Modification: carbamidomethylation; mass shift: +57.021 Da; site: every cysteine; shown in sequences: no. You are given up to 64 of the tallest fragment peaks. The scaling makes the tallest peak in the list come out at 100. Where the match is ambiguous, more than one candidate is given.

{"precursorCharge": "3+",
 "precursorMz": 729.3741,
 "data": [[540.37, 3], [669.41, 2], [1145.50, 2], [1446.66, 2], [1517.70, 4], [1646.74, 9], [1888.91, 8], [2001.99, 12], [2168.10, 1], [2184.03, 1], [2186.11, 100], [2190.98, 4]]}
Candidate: ALLK[GG]EASTIHQCVETESR (0.40)
Observed mass: 2185.100 Da
Ion assignments:
1145.50 → y9
1446.66 → y12
1517.70 → y13
1646.74 → y14

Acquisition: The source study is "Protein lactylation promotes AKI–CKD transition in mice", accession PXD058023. organism=Mus musculus. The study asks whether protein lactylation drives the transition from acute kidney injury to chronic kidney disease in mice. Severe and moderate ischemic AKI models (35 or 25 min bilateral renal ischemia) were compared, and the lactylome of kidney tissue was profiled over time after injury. Enzyme: trypsin. Data acquired on timsTOF Pro. Note that fragments of known charge are reported as if singly charged.